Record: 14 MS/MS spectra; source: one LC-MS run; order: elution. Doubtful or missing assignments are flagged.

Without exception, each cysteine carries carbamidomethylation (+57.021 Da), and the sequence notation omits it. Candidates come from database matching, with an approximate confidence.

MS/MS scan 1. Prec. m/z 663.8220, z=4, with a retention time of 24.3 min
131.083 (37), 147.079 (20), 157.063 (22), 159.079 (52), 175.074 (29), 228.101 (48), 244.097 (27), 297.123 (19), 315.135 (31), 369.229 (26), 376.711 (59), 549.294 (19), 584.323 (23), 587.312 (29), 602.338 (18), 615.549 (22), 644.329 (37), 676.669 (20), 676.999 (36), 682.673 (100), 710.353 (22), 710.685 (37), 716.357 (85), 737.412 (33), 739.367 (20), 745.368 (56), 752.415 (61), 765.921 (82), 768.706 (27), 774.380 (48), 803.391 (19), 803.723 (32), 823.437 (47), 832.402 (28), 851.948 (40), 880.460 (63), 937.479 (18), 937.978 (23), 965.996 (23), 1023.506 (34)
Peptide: ASSSSSTNGNGGN[Deamidated]GGGRPPKEPATNPPR
Confidence: probable, 90%
Formula: C105H170N38O43 | Precursor error: +11.5 ppm | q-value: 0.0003 | Organism: Carnobacterium divergens
Fragment assignments:
  765.921 y15(2+)
  880.460 y18(2+)
  752.415 y7
  376.711 y7(2+)
  159.079 b2
  228.101 b3-18
  823.437 y16(2+)
  851.948 y17(2+)
  644.329 y20(3+)
  131.083 a2
  737.412 y14(2+)
  315.135 b4-18
  587.312 y18(3+)
  175.074 internal-SS
  369.229 y3
  937.978 y19(2+) M+1
  584.323 y5
  965.996 y20(2+)
  157.063 internal-SS-18
  147.079 internal-SS-28
  549.294 y16(3+)
  937.479 y19(2+)
  602.338 y11(2+)

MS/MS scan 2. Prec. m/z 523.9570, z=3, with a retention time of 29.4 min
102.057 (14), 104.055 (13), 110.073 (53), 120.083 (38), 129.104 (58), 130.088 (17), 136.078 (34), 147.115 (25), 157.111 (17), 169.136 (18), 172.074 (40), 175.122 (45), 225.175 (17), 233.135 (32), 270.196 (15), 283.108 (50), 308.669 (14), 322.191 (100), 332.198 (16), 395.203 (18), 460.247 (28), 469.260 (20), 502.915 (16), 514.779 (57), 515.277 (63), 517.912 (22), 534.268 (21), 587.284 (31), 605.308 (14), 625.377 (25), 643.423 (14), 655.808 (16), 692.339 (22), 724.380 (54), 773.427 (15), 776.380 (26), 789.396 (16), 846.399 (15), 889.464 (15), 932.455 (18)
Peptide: KANTPLVGPSANTSGR
Confidence: probable, 90%
Formula: C65H112N22O23 | Precursor error: +14.1 ppm | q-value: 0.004
Fragment assignments:
  175.122 y1
  625.377 b6
  692.339 y7
  534.268 y5
  395.203 y8(2+)
  157.111 y1-18
  789.396 y8
  605.308 y6

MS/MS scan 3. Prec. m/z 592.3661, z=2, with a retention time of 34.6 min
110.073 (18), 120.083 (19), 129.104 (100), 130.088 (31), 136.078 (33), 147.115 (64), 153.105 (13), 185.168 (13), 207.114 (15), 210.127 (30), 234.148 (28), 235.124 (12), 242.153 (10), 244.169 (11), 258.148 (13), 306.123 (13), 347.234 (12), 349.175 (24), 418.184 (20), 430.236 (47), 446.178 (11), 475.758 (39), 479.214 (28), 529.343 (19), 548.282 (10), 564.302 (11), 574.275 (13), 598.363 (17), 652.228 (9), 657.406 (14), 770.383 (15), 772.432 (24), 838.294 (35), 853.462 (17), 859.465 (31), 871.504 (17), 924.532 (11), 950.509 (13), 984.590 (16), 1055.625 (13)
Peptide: KALVDGAPTAIK
Confidence: possible, 50%
Other possibilities: KALVDGAPTALK, possible, 50%
I/L variants: identical fragment masses.
Fragment assignments, assuming the first:
  129.104 y1-18
  147.115 y1
  130.088 y1-17
  772.432 y8
  529.343 y5
  871.504 y9
  984.590 y10
  657.406 y7
  1055.625 y11
  924.532 b10

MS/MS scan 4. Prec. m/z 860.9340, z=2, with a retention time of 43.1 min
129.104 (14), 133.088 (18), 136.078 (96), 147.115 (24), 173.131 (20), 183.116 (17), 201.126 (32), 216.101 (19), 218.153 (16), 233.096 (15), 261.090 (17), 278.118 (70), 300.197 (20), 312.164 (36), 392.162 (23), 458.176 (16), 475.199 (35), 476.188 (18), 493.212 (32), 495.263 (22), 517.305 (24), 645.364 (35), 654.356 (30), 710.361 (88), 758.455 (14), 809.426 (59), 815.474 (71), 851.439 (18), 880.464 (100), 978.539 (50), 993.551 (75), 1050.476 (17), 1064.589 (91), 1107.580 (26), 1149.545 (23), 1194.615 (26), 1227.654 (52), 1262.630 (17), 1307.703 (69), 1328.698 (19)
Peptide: YNNTYALAVSQNYAK selected as M+1
Confidence: confident, 99%
Formula: C77H114N20O25 | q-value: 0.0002
Fragment assignments:
  880.464 y8
  136.078 immonium Y
  1064.589 y10
  710.361 y6
  993.551 y9
  278.118 b2
  809.426 y7
  1227.654 y11
  475.199 b4-18
  201.126 y2-17
  493.212 b4
  147.115 y1
  392.162 b3
  495.263 y4
  216.101 internal-NT
  1328.698 y12
  476.188 b4-17
  261.090 b2-17
  218.153 y2
  129.104 y1-18

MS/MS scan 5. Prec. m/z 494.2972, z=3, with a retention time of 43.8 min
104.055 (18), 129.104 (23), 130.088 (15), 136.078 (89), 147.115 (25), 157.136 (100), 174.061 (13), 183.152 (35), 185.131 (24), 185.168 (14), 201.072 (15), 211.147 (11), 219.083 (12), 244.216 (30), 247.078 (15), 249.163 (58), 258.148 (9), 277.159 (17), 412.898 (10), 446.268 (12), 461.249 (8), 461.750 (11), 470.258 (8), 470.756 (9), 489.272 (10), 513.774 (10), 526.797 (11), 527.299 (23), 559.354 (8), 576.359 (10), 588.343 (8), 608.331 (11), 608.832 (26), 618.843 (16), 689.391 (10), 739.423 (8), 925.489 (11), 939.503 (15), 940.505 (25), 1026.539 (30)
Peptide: VLNHLTLTVDQVK selected as M+1
Confidence: likely, 80%
Other possibilities: none of these, unlikely, 20%
Fragment assignments:
  608.832 b11-18(2+)
  147.115 y1
  130.088 y1-17
  185.168 a2
  489.272 y4
  689.391 y6
  588.343 y5

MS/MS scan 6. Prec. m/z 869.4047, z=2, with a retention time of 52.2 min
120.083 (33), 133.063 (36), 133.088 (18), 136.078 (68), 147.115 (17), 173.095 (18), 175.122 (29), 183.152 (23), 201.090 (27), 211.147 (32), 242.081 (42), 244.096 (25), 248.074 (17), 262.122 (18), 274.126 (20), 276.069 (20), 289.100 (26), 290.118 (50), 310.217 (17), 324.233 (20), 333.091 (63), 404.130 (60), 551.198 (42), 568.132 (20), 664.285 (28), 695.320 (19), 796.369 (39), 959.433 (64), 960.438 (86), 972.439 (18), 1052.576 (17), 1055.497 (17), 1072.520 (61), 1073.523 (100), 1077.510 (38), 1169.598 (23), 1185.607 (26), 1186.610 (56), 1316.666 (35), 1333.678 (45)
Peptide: DCGAFIIYTYQNDR selected as M+2
Confidence: confident, 99%
Formula: C76H110N20O25S | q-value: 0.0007 | Organism: Carnobacterium divergens
Fragment assignments:
  1073.523 y8 M+1
  960.438 y7 M+1
  136.078 immonium Y
  959.433 y7
  333.091 b3
  1072.520 y8
  404.130 b4
  1186.610 y9 M+1
  551.198 b5
  796.369 y6
  120.083 immonium F
  175.122 y1
  664.285 b6
  289.100 internal-CGA
  1185.607 y9
  276.069 b2
  695.320 y5
  1055.497 y8-17
  248.074 a2

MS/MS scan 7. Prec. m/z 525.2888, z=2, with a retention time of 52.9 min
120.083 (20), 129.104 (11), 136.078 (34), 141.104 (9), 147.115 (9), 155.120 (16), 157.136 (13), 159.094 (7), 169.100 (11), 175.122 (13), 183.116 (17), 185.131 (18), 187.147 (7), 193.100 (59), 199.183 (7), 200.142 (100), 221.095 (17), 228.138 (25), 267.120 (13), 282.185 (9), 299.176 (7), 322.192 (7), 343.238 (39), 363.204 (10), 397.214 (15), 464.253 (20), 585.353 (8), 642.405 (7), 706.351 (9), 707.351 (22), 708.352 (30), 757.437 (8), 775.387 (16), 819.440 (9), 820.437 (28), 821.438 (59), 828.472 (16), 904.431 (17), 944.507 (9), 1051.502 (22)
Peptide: GYADWLPVK selected as M+1
Confidence: confident, 99%
Formula: C51H73N11O13 | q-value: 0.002 | Organism: Carnobacterium divergens
Fragment assignments:
  193.100 a2
  343.238 y3
  136.078 immonium Y
  221.095 b2
  828.472 y7
  129.104 y1-18
  147.115 y1
  757.437 y6
  159.094 immonium W
  642.405 y5

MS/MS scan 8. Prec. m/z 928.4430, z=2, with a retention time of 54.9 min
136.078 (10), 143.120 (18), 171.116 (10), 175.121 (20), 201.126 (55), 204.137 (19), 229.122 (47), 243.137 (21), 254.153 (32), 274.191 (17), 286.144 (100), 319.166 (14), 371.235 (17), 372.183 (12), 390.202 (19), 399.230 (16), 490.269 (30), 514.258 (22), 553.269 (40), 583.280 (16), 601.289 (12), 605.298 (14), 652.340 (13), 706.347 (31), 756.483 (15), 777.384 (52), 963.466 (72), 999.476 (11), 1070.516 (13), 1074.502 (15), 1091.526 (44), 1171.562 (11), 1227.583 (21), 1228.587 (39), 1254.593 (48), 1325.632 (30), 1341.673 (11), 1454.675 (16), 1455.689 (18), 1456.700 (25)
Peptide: GTLEEAYQWATDSEVR selected as M+1
Confidence: confident, 99%
Formula: C80H119N21O30 | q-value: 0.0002 | Organism: Carnobacterium divergens
Fragment assignments:
  963.466 y8
  201.126 internal-EV-28
  777.384 y7
  1254.593 y10
  229.122 internal-EV
  1091.526 y9
  254.153 b3-18
  706.347 y6
  490.269 y4
  1325.632 y11
  1456.700 y12 M+2
  243.137 internal-LE
  175.121 y1
  1455.689 y12 M+1
  274.191 y2
  583.280 b6-18
  1454.675 y12
  1074.502 y9-17
  605.298 y5
  372.183 internal-LEE
  601.289 b6
  136.078 immonium Y

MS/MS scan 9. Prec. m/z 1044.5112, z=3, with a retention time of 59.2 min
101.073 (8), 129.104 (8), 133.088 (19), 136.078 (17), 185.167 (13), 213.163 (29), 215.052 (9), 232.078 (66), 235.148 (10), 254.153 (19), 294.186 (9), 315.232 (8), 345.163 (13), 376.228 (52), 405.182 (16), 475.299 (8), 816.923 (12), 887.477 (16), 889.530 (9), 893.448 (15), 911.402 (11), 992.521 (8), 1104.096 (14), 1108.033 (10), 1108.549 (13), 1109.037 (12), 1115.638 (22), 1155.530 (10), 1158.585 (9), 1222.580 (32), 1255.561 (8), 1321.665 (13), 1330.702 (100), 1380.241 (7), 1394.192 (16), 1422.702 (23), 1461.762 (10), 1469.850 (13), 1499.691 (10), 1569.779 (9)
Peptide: ACIPEESIHSMPFPITVN[Deamidated]DVASAIM[Oxidation]AADK
Confidence: likely, 80%
Other possibilities: none of these, unlikely, 20%
Fragment assignments:
  232.078 b2
  1222.580 y12
  1422.702 y14
  1394.192 y26(2+)
  893.448 y9
  1321.665 y13
  345.163 b3
  816.923 y16(2+)
  1499.691 b13
  1108.033 y21-17(2+)
  1158.585 y12-64
  1255.561 b11
  129.104 y1-18
  992.521 y10

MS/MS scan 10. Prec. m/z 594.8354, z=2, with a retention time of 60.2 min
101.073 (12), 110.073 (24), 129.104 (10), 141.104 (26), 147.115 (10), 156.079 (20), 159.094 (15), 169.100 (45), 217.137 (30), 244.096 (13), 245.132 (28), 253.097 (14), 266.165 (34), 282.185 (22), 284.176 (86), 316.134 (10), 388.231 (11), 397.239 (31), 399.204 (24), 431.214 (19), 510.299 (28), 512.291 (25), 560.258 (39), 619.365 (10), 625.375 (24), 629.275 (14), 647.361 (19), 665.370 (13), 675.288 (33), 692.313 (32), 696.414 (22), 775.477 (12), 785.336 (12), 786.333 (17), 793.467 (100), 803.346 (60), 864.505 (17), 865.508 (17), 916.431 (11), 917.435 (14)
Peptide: QVMILYALTH
Confidence: unlikely, 20%
Other possibilities: KATVNSLACPK, unlikely, 5%; none of these, likely, 75%
Another sequence also explains some of the peaks.
Fragment assignments, assuming the first:
  110.073 immonium H
  156.079 y1
  101.073 a1

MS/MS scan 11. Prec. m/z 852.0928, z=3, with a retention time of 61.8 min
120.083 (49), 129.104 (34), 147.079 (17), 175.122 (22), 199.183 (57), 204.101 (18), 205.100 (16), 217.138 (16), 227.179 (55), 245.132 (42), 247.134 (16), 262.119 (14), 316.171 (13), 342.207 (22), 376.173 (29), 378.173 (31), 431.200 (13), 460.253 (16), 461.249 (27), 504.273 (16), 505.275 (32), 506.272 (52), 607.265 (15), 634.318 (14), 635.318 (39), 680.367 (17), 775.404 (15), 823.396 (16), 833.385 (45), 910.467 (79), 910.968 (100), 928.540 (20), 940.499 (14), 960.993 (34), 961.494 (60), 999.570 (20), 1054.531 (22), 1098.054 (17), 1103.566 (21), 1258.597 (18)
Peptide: FGGPSWTPFGETGKYFLNLYDR selected as M+2
Confidence: probable, 90%
Formula: C122H166N28O33 | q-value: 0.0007 | Organism: Carnobacterium divergens
Fragment assignments:
  910.968 y15(2+) M+1
  910.467 y15(2+)
  961.494 y16(2+) M+1
  120.083 immonium F
  960.993 y16(2+)
  175.122 y1
  1103.566 y8
  205.100 b2
  262.119 b3
  940.499 y7
  431.200 internal-PFGE

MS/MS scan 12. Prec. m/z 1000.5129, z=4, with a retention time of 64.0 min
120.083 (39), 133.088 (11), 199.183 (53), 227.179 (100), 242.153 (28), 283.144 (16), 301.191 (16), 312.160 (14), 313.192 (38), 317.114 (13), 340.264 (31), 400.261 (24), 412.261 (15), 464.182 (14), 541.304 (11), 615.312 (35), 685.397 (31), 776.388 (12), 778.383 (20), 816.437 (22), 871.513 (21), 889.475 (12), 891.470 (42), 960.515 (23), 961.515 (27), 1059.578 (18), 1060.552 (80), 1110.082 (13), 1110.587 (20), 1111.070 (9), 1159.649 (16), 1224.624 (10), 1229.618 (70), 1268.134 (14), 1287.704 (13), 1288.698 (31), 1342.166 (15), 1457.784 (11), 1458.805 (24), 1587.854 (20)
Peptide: LILP[Oxidation]VDSVCATEFSNDVPTEIHEAIPANMMGLDVGPK selected as M+3
Confidence: probable, 90%
Formula: C174H279N43O58S3 | Organism: Carnobacterium divergens
Fragment assignments:
  227.179 b2
  1060.552 y20(2+)
  1229.618 y12
  199.183 a2
  120.083 immonium F
  615.312 y12(2+)
  340.264 b3
  685.397 y7
  400.261 y4
  816.437 y8
  1110.587 y21(2+) M+1
  301.191 y3
  283.144 internal-PAN
  1268.134 y24(2+)
  312.160 internal-DVP
  464.182 internal-FSND
  317.114 internal-SND
  1110.082 y21(2+)
  1224.624 y23(2+)

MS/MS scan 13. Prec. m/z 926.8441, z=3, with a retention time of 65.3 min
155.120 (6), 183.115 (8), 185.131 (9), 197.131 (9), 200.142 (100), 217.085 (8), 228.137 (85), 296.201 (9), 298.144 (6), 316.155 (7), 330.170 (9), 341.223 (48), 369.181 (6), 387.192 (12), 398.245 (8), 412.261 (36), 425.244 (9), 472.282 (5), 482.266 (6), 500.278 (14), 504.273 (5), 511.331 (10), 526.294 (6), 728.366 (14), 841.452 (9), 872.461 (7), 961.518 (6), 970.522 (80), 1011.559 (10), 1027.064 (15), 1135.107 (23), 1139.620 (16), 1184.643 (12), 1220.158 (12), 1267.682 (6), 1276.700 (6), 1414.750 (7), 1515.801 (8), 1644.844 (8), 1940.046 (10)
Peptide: unidentified

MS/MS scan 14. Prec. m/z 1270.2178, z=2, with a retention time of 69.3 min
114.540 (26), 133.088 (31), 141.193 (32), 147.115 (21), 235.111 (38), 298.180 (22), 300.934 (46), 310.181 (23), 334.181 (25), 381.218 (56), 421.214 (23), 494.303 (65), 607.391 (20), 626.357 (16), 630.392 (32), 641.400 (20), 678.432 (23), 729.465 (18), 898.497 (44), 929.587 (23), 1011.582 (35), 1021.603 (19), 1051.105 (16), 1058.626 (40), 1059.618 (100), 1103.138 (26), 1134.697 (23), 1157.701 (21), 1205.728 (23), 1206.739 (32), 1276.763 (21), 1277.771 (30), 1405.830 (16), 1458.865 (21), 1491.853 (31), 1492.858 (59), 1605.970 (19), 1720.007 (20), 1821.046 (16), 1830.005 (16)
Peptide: YAVSPLSTNLSQ[Deamidated]AALETLAIIAYK selected as M+1
Confidence: possible, 45%
Other possibilities: YAVSPLSTNLSQAALETLAIIAYK selected as M+2, unlikely, 20%; YAVSPLSTN[Deamidated]LSQAALETLAIIAYK selected as M+1, unlikely, 20%
A deamidated peptide is hard to tell from a heavier isotope of the unmodified one.
Fragment assignments, assuming the first:
  494.303 y4
  1492.858 y14
  381.218 y3
  235.111 b2
  1206.739 y11 M+1
  1277.771 y12 M+1
  334.181 b3
  1134.697 y10
  1205.728 y11
  310.181 y2
  678.432 y6
  421.214 b4
  298.180 internal-SPL
  1276.763 y12
  147.115 y1
  607.391 y5
  1021.603 y9
  1821.046 y17
  1405.830 y13
  626.357 internal-PLSTNL

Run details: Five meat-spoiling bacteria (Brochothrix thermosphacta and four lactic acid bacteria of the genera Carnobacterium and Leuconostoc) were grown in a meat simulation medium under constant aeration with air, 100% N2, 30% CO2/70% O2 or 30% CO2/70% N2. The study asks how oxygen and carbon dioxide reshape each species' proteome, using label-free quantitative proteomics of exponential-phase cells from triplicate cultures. The sample: material: bacterial cells; medium: meat simulation medium; time: exponential growth phase. The protease here was trypsin. Spectra from Q Exactive HF-X, fragmentation method HCD.